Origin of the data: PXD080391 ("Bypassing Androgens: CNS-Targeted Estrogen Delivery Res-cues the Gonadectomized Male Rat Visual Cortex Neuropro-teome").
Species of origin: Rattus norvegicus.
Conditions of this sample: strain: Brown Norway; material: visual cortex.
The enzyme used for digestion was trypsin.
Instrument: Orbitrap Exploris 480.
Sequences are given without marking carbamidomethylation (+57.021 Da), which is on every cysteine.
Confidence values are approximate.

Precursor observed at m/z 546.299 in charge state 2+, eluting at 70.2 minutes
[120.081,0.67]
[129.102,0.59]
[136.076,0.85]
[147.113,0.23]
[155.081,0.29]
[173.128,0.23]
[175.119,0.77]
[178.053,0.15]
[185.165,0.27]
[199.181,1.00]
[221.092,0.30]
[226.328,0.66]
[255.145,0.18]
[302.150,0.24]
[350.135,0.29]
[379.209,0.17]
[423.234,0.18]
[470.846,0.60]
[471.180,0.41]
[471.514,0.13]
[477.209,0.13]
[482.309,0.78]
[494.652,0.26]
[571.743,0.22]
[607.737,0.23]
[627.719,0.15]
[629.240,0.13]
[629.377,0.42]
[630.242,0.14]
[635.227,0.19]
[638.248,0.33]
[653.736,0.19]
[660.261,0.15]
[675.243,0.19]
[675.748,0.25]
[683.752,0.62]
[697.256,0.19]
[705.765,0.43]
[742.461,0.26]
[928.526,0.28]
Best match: YGELFPLPR, probability 0.99
PTMs: none | Formula: C53H78N12O13 | Explained intensity: 35% | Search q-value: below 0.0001 | Protein's organism: Rattus norvegicus | Observed mass: 1090.583 Da | Residues whose order the peaks leave open: P6-P8
Peaks accounted for: y1 = 175.119, y4 = 482.309, y5 = 629.377, y6 = 742.461, y8 = 928.526, b2 = 221.092, b3 = 350.135, y2-NH3 = 255.145, immonium F = 120.081, immonium Y = 136.076